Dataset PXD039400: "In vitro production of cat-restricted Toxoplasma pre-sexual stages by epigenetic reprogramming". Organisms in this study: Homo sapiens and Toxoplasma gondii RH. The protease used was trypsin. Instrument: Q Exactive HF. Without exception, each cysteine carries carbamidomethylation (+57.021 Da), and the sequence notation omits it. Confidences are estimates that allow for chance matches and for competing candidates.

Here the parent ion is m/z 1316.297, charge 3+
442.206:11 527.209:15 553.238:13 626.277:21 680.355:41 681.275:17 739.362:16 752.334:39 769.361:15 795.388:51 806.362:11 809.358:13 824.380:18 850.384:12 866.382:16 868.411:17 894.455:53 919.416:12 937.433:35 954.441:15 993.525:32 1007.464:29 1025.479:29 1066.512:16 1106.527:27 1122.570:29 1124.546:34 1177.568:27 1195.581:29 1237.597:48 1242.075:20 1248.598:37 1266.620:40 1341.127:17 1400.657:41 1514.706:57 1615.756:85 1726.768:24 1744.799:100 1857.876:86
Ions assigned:
795.388,y7
894.455,y8
993.525,y9
1122.570,y10
1237.597,y11
1400.657,y12
1514.706,y13
1615.756,y14
1744.799,y15
1857.876,y16
1242.075,y22++
1341.127,y24++
442.206,b4
769.361,b7
954.441,b10
1025.479,b11
1124.546,b12
1195.581,b13
1266.620,b14
1726.768,y15-H2O
553.238,b5-NH3
752.334,b7-NH3
809.358,b8-NH3
866.382,b9-NH3
1007.464,b11-H2O
1106.527,b12-H2O
1177.568,b13-H2O
1248.598,b14-H2O
527.209,PANDE internal
626.277,PANDEV internal
Possible peptides:
- QQQGQQAGGAAVAAPTPANDEVIETNYDEVVDSFDALK (99%)
Chemical formula: C168H260N46O64 | Theoretical neutral mass: 3945.8504 Da | Backbone bonds with an ion: 18 of 37 | Source protein: RNA helicase (BN1205_001330, A0A0F7VFL4) | Precursor neutral mass: 3945.869 Da | Order taken from the database: Q1-G4, Q5-A7, G8-A10, P15-T16, P17-V22, D32-K38